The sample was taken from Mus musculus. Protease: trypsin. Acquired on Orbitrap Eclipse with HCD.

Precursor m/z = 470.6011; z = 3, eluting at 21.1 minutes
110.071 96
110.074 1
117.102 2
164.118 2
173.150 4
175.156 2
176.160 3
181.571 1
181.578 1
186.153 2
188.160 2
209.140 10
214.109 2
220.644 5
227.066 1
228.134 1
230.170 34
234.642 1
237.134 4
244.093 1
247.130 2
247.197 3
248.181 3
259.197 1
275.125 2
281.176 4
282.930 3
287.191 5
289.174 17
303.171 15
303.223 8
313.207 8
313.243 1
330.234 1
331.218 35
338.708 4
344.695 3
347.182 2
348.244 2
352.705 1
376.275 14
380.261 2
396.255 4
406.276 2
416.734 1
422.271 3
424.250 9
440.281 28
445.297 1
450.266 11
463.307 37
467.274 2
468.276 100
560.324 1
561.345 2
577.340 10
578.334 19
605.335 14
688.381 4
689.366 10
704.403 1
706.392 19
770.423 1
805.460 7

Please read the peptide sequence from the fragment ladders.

The neutral mass of the precursor (m/z 470.6011, 3+) is 1408.781 Da.

The y series goes from the C-terminus, and its starting value is water plus a proton (19.018):
y1 376.275: +357.257 = K(+229.16)
y2 463.307: +87.032 = S
y3 578.334: +115.027 = D
y4 706.392: +128.058 = Q
y5 805.460: +99.068 = V
From the final y ion to the full peptide (MH+): 604.33 = a gap of unknown composition

The b ions, taken from the N-terminus, build up from a proton (1.007):
b1 331.218: +330.211 = T with the terminal +229.16
b2 468.276: +137.058 = H
b3 605.335: +137.059 = H
b4 704.403: +99.068 = V

The assignment is (tmt)-THHVQDSK(tmt), and calculation gives its mass as 1408.783 Da.

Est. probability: 0.99
Fragment assignments: 376.28 = y1 +K(tmt) | 463.31 = y2 +S | 578.33 = y3 +D | 706.39 = y4 +Q | 805.46 = y5 +V | 331.22 = b1 +(tmt)-T | 468.28 = b2 +H | 234.64 = b2²⁺ | 605.34 = b3 +H | 303.17 = b3²⁺ | 704.40 = b4 +V | 352.71 = b4²⁺ | 416.73 = b5²⁺ +Q | 445.30 = y2-H2O | 560.32 = y3-H2O | 688.38 = y4-H2O | 689.37 = y4-NH3 | 344.70 = y4-H2O²⁺ | 450.27 = b2-H2O | 303.22 = a1 | 440.28 = a2 | 577.34 = a3 | 209.14 = internal-HV-CO | 228.13 = internal-VQ | 237.13 = internal-HV | 244.09 = internal-QD | 247.13 = internal-HH-CO | 275.13 = internal-HH | 110.07 = imm H | 230.17 = whole tag